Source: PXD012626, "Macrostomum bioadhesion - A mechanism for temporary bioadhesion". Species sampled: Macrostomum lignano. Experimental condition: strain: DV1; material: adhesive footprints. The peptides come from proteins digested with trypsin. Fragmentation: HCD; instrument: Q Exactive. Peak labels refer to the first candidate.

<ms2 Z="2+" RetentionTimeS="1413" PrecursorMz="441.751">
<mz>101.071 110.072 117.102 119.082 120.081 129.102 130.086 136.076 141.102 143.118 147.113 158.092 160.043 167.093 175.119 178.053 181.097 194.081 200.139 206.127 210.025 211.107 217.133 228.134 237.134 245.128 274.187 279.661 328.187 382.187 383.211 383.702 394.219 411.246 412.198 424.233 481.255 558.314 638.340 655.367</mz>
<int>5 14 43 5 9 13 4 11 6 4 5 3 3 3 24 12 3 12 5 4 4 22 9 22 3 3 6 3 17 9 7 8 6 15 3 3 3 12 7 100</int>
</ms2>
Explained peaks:
y(1) +R	175.119
y(2) +V	274.187
y(3) +H	411.246
y(4) +F	558.314
y(4)^2	279.661
y(5) +P	655.367
y(5)^2	328.187
b(2) +VQ	228.134
y(1)-NH3	158.092
y(3)-NH3	394.219
y(5)-NH3	638.340
y(6)-NH3^2	383.702
b(2)-NH3	211.107
a(2)	200.139
PF-CO internal	217.133
HV internal	237.134
PF internal	245.128
PFH internal	382.187
PFHV internal	481.255
imm Q	101.071
imm H	110.072
imm F	120.081
Shortlist:
- VQPFHVR 95%
Modifications: none
Monoisotopic mass: 881.4872 Da
Bonds covered: 5 of 6
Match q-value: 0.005
Precursor neutral mass: 881.487 Da